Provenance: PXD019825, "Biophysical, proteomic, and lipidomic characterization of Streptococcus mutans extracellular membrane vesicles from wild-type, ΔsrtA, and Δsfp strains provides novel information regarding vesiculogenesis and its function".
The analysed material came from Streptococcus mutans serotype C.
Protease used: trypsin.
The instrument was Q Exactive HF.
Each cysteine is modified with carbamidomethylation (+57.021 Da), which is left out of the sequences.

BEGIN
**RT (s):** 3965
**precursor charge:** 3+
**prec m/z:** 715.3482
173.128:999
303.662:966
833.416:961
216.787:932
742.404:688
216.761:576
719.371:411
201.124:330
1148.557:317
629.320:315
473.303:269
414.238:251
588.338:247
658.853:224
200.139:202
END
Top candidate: ISGAKDGLYENYNMDNIVK [strong]
Modifications: none; Monoisotopic mass: 2143.0256 Da; Precursor mass error: -1.3 ppm; Bond coverage: 8 of 18
Ions assigned:
173.128  a2
200.139  AK internal
201.124  b2
473.303  y4
588.338  y5
629.320  b7
719.371  y6
742.404  b8
833.416  y7
1148.557  b11